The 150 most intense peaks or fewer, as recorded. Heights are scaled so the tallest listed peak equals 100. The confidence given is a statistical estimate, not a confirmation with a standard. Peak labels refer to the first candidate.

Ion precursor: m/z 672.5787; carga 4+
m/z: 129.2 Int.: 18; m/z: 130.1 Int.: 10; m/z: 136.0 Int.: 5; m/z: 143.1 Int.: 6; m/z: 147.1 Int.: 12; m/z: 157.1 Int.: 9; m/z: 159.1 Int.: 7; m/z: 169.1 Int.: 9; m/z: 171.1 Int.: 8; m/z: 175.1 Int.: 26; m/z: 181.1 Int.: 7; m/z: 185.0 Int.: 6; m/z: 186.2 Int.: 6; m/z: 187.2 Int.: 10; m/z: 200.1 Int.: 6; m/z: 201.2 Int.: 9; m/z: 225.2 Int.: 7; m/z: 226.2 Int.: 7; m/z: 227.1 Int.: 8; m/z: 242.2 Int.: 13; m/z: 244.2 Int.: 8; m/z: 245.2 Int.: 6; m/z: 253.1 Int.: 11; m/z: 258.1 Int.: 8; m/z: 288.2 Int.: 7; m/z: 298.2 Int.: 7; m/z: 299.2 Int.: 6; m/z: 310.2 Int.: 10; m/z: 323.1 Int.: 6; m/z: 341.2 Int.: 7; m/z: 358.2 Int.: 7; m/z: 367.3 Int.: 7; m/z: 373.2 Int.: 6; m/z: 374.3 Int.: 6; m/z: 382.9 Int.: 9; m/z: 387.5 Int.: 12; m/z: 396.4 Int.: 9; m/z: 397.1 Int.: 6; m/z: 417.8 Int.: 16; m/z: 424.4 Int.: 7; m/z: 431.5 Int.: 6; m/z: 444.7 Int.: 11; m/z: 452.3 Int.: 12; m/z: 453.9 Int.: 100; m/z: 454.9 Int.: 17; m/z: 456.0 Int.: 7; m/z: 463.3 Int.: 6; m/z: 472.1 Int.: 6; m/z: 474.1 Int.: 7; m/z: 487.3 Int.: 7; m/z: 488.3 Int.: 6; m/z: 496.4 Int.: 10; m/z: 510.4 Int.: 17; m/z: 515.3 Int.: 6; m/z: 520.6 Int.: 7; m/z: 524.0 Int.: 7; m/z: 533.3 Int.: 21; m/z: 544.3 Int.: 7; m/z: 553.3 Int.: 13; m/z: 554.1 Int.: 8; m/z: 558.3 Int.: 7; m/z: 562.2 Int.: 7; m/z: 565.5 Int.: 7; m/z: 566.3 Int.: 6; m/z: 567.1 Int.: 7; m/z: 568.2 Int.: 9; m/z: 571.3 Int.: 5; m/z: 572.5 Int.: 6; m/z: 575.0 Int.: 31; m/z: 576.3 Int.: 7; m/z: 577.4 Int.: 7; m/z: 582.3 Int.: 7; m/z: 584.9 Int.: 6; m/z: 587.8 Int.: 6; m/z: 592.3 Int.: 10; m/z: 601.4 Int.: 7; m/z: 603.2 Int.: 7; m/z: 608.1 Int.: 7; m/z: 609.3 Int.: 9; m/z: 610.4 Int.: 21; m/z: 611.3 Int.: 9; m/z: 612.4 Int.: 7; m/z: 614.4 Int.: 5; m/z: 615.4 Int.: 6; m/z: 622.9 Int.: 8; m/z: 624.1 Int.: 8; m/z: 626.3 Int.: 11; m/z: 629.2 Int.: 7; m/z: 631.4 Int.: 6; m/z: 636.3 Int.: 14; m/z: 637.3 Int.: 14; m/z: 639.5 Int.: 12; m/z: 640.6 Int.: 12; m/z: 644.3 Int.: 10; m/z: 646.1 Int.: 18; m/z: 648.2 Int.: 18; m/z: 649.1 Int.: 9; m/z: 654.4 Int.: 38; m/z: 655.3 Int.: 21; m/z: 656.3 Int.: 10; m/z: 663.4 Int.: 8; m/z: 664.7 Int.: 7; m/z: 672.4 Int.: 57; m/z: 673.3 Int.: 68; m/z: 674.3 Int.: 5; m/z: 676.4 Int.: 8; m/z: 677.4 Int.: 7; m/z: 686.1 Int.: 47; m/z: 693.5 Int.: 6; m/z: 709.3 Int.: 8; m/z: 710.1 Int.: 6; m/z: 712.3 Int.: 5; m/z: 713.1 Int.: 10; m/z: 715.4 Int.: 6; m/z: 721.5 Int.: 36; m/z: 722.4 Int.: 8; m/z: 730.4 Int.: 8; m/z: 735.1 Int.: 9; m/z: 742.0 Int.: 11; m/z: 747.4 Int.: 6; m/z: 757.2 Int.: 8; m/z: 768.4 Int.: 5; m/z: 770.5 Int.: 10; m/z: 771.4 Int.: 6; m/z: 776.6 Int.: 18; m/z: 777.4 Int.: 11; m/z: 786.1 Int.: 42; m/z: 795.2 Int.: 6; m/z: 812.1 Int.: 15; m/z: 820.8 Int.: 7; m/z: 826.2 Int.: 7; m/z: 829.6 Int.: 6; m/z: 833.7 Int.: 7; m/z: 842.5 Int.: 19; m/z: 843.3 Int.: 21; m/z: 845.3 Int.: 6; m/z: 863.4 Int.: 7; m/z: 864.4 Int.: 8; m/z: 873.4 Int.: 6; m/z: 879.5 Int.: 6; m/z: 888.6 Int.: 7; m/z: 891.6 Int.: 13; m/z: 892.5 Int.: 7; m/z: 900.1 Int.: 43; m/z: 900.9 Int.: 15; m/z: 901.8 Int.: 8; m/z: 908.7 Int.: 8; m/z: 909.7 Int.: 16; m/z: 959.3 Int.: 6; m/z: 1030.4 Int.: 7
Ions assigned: [(129.2, "a1"), (175.1, "y1"), (226.2, "a2"), (396.4, "b7^2"), (452.3, "b4"), (453.9, "b8^2"), (510.4, "b9^2"), (533.3, "y5"), (553.3, "b5"), (575.0, "b10^2"), (610.4, "b11^2"), (636.3, "b6-H2O"), (654.4, "b6"), (655.3, "b6+i"), (686.1, "y12^2 or y13-H3PO4^2"), (693.5, "b13-H3PO4^2"), (721.5, "y14-H3PO4^2"), (735.1, "y13^2"), (770.5, "y14^2"), (786.1, "y15-H3PO4^2 or b21^3"), (842.5, "y16-H3PO4^2"), (863.4, "y8"), (891.6, "y16^2"), (900.1, "y17-H3PO4^2")]
ID: RPVVTTHDLEAPS(ph)RANSQDSLASR
Confidence: low
Also possible: RPVVTTHDLEAPSRANS(ph)QDSLASR - very low
The peaks do not settle the modification site.
Precursor neutral mass: 2686.286 Da

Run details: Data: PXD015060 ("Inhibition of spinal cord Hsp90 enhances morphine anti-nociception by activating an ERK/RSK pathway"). Organism of origin: Mus musculus. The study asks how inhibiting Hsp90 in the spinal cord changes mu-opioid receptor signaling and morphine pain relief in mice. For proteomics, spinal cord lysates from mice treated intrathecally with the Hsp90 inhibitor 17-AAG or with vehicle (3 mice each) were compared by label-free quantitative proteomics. Experimental condition: material: spinal cord lysate; extract: SDS-PAGE gel slice, in-gel trypsin digest. Mass spectrometer: Orbitrap Fusion Lumos. Low-resolution MS/MS; allow 0.5 m/z on fragment masses.